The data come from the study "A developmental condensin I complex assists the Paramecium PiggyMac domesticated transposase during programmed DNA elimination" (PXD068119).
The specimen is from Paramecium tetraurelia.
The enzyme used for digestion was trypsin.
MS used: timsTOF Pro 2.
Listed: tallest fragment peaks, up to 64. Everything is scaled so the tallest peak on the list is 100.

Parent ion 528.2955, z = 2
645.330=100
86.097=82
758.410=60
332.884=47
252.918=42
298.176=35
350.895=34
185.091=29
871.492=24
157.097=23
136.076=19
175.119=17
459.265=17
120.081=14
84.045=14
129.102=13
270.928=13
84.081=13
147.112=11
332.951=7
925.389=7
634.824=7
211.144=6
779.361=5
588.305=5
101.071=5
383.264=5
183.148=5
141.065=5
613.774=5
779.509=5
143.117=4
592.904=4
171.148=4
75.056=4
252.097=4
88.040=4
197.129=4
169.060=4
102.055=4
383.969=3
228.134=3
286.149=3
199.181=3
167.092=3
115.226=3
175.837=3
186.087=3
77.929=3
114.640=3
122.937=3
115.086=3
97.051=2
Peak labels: 175.12 (y1 +R), 459.27 (y4 +GNL), 588.31 (y5 +E), 645.33 (y6 +G), 758.41 (y7 +L), 871.49 (y8 +L), 185.09 (b2 +SP), 298.18 (b3 +L), 286.15 (y5-NH3 2+), 157.10 (a2), 183.15 (int PL-CO), 211.14 (int PL), 228.13 (int NL), 84.05 (immonium E-H2O), 86.10 (immonium L/I), 102.06 (immonium E)
Rank 1: SPLLGEGNLR 99%
Mass error: -0.6 ppm; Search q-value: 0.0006; Order not fixed by the main ion series: S1-P2, G7-L9